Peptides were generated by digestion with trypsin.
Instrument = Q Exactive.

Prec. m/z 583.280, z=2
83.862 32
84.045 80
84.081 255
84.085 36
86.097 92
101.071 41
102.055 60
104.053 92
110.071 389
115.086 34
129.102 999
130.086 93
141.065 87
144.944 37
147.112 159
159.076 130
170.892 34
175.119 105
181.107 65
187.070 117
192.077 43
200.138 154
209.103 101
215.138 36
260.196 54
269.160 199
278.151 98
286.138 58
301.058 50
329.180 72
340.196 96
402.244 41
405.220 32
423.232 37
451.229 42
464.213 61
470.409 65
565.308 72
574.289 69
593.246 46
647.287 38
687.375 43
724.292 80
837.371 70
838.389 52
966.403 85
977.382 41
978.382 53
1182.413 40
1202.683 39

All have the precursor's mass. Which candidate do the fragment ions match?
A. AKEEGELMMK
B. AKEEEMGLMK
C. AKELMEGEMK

C fits best.

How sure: 99%
Identified fragments: y1 = 147.112 | y2 = 278.151 | y4 = 464.213 | y6 = 724.292 | y7 = 837.371 | b2 = 200.138 | b3 = 329.180 | y1-H2O = 129.102 | y1-NH3 = 130.086 | Imm-E-H2O = 84.045 | Imm-K-NH3 = 84.081 | Imm-L/I = 86.097 | Imm-E = 102.055 | Imm-M = 104.053